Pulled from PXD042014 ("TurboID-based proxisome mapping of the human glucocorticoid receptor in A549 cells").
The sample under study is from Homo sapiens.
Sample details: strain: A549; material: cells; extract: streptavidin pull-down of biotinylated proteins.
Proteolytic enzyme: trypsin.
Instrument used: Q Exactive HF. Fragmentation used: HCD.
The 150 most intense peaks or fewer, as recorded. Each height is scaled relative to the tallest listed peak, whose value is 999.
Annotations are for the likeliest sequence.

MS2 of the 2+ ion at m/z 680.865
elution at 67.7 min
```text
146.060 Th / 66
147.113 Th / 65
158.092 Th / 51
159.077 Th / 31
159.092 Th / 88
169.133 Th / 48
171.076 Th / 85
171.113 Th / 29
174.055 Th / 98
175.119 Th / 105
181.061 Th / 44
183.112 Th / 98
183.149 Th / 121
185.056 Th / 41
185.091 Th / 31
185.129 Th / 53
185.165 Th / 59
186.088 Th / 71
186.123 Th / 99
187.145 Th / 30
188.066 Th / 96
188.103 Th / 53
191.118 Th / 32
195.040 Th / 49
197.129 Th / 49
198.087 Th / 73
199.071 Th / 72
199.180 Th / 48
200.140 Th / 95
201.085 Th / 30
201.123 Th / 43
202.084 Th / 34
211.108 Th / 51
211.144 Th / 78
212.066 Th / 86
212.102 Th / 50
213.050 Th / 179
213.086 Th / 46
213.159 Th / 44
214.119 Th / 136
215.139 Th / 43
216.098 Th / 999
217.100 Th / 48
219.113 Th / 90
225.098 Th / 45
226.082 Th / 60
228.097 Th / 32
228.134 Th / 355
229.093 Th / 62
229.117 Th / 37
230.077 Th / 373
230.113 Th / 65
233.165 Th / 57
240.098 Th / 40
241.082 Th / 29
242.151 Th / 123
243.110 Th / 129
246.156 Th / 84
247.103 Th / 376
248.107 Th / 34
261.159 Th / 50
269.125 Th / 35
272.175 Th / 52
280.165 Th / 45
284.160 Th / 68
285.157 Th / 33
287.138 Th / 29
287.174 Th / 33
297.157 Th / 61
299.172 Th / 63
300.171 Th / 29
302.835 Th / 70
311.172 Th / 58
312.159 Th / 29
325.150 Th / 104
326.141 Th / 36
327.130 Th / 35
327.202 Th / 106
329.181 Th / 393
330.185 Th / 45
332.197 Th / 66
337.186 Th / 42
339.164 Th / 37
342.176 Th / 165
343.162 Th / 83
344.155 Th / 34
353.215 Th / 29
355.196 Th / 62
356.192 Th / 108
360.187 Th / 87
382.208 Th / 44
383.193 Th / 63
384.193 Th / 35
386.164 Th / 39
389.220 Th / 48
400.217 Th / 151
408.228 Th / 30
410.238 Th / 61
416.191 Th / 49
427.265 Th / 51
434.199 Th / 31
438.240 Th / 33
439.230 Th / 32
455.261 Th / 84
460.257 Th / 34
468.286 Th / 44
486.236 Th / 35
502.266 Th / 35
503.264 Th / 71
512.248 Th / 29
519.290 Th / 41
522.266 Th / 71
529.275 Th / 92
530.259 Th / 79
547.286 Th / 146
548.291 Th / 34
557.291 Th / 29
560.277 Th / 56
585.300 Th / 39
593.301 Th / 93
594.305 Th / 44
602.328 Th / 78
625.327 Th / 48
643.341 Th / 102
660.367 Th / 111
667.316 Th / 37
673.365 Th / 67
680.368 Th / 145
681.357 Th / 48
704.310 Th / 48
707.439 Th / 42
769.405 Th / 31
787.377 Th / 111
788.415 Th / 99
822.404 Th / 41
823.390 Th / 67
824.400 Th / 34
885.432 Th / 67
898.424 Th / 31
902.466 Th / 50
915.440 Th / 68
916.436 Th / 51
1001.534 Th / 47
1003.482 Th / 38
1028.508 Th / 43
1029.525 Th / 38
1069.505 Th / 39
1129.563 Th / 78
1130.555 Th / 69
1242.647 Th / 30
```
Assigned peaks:
247.103  y2 +NN
360.187  y3 +L
216.098  b2 +TN
329.181  b3 +I
400.217  b4 +A
547.286  b5 +F
660.367  b6 +L
788.415  b7 +Q
902.466  b8 +N
1001.534  b9 +V
229.093  y2-H2O
230.077  y2-NH3
342.176  y3-H2O
343.162  y3-NH3
1242.647  y11-NH3
198.087  b2-H2O
199.071  b2-NH3
311.172  b3-H2O
312.159  b3-NH3
382.208  b4-H2O
383.193  b4-NH3
529.275  b5-H2O
530.259  b5-NH3
643.341  b6-NH3
885.432  b8-NH3
188.103  a2
519.290  a5
299.172  internal NIA
327.202  internal NVL
332.197  internal IAF
356.192  internal LQN
389.220  internal FLQ
455.261  internal LQNV
460.257  internal AFLQ
217.100  b2 isotope
248.107  y2 isotope
330.185  b3 isotope
384.193  b4-NH3 isotope
548.291  b5 isotope
Best hit: TNIAFLQNVLNN
Estimated confidence: near certain, 99%
Elemental formula: C60H97N17O19
Monoisotopic mass: 1359.7147 Da
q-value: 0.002
Protein match: Pyruvate carboxylase, mitochondrial (PC, P11498)
Protein positions: 457-468